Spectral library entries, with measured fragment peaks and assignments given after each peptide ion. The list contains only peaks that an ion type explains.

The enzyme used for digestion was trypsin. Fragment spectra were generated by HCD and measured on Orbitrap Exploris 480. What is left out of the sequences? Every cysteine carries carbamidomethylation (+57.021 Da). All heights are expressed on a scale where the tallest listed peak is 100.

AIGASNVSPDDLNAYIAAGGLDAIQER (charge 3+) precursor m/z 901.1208
136.08 70 Imm-Y
157.13 8 a2
175.12 12 y1
185.13 9 b2
228.13 5 internal LN
242.15 6 b3
249.16 5 internal YI-CO
277.15 6 internal YI
304.16 5 y2
313.19 6 b4
348.19 5 internal AYI
432.22 18 y3
545.30 10 y4
555.24 9 internal PDDLN
596.31 9 b7-NH3
613.33 26 b7
616.34 20 y5
626.28 6 internal PDDLNA
682.35 5 b8-H2O
700.36 17 b8
731.37 33 y6
844.45 14 y7
958.49 100 y9
1027.47 12 b11
1029.53 53 y10
1100.57 64 y11
1140.55 10 b12
1213.66 21 y12
1254.58 6 b13
1307.63 4 b14-H2O
1308.62 8 b14-NH3
1325.63 38 b14
1488.70 17 b15
P(correct): 0.99

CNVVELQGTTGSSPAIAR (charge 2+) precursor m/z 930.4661
133.04 9 a1
175.12 9 y1
229.12 3 internal VE
246.16 17 y2
258.05 4 b2-NH3
275.08 55 b2
313.19 3 internal NVV
328.19 2 internal VVE
346.15 23 a3
356.14 2 b3-H2O
357.12 5 b3-NH3
359.24 3 y3
374.15 100 b3
445.22 6 a4
456.19 6 b4-NH3
473.22 29 b4
527.33 19 y5
574.27 4 a5
584.24 3 b5-H2O
585.23 9 b5-NH3
602.26 28 b5
614.36 12 y6
687.35 5 a6
698.32 8 b6-NH3
701.39 9 y7
715.34 20 b6
758.41 25 y8
826.38 4 b7-NH3
843.40 8 b7
859.46 28 y9
900.42 4 b8
921.96 3 precursor-NH3^2+
960.51 20 y10
999.52 6 y11-H2O
1000.51 3 y11-NH3
1017.53 99 y11
1127.58 6 y12-H2O
1128.57 12 y12-NH3
1145.59 70 y12
1241.65 2 y13-NH3
1258.67 45 y13
1387.72 55 y14
1469.76 4 y15-NH3
1486.79 32 y15
P(correct): 0.99

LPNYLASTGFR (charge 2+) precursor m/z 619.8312
120.08 23 Imm-F
136.08 45 Imm-Y
175.12 36 y1
183.15 29 a2
211.14 21 b2
325.19 23 b3
375.17 40 internal PNY
393.18 23 internal STGF
460.25 25 a4
488.25 29 b4
563.29 65 y10^2+
567.29 41 y5
638.32 100 y6
751.41 83 y7
914.47 61 y8
1028.51 85 y9
1125.56 18 y10
P(correct): 0.99